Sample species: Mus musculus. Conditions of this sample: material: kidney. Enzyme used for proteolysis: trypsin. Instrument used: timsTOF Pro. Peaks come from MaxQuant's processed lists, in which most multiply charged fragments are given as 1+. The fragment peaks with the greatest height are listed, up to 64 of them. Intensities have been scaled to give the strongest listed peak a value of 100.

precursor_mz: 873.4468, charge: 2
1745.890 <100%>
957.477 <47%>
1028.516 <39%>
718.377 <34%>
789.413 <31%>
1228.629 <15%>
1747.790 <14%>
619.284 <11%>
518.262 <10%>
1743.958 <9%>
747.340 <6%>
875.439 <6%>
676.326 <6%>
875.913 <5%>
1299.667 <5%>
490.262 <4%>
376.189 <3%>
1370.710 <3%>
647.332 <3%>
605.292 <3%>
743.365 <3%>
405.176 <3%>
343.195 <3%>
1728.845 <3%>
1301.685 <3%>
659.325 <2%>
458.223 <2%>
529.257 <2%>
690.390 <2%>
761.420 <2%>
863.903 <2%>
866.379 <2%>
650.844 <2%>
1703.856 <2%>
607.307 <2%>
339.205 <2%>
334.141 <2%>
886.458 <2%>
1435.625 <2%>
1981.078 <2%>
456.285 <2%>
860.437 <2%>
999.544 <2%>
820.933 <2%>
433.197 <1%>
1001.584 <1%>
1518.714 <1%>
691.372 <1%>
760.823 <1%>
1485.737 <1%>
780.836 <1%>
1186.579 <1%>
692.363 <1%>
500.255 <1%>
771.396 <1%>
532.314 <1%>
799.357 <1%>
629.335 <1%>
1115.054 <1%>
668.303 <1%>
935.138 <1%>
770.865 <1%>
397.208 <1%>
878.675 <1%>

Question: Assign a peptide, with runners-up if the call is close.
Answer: IFDAAK[+72.0211]APIQWEER
Est. probability: 90%

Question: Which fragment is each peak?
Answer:
y3 +EER	433.197
y4 +W	619.284
y5 +Q	747.340
y6 +I	860.437
y7 +P	957.477
y8 +A	1028.516
y9 +K[+72.0211]	1228.629
y10 +A	1299.667
y11 +A	1370.710
y12 +D	1485.737
y12(2+)	743.365
b3 +IFD	376.189
b5 +AA	518.262
b6 +K[+72.0211]	718.377
b7 +A	789.413
b8 +P	886.458
b9 +I	999.544
b5-18	500.255
b7-18	771.396
a5	490.262
a7	761.420
p	1745.890
internal FDA	334.141
internal PIQ	339.205
internal AAK[+72.0211]	343.195
internal FDAA	405.176
internal DAAK[+72.0211]	458.223

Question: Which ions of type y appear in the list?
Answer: y3, y4, y5, y6, y7, y8, y9, y10, y11 and y12.

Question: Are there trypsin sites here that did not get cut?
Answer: It has none.